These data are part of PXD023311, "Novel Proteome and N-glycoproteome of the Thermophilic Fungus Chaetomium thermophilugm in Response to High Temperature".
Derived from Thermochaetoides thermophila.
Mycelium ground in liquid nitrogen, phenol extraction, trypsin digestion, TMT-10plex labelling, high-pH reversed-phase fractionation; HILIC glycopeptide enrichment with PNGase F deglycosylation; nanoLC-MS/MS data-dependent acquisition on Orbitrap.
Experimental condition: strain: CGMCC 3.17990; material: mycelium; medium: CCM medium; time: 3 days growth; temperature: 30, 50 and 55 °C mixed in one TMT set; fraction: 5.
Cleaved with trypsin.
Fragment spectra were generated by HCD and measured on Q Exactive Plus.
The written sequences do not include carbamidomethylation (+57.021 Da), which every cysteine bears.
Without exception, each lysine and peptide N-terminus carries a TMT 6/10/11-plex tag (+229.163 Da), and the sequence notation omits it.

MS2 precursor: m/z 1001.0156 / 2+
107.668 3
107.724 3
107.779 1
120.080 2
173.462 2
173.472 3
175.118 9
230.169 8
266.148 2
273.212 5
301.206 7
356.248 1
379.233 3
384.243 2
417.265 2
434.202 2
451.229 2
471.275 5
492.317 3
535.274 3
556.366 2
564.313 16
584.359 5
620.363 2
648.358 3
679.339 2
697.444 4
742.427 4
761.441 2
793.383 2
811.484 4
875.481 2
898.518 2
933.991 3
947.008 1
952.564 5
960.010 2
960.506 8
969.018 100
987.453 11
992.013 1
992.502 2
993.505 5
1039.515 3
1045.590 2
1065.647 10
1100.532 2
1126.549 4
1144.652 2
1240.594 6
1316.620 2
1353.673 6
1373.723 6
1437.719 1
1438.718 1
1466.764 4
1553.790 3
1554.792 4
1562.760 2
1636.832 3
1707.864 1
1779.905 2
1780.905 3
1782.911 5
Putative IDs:
1. AM(ox)SILNSFVNDIFER (confidence 0.99)
Elemental formula: C86[13C]4H142N21[15N]O27S; Calculated monoisotopic mass: 2000.0240 Da; Precursor error: -3.7 ppm; Explained intensity: 72%; Backbone bonds with an ion: 12 of 14; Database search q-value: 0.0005; Protein's organism: Chaetomium thermophilum; Residues whose order the peaks leave open: F8-V9, F13-E14
Peak labels:
parent-CH4SO++ 969.018
y_4 564.313
y_1 175.118
cleaved tag 230.169
b_1 301.206
y_11 1353.673
y_10 1240.594
b_11-CH4SO 1373.723
b_4-CH4SO 584.359
a_1 273.212
b_3-CH4SO 471.275
b_5-CH4SO 697.444
y_12 1466.764
y_13 13C 1554.792
b_6-CH4SO 811.484
y_9 1126.549
y_13 1553.790
b_4 648.358
y_14-CH4SO 1636.832
y_8 1039.515
b_3 535.274
a_4 620.363
parent-NH3++ 992.502
b_7-CH4SO 898.518
y_3 451.229
b_2-CH4SO 384.243
b_5 761.441
b_8-CH4SO 1045.590
b_9-CH4SO 1144.652
y_3-NH3 434.202
y_6 793.383
b_6 875.481
F immonium 120.080
y_5 679.339
b_11 13C 1438.718
b_11 1437.719
parent-H2O++ 992.013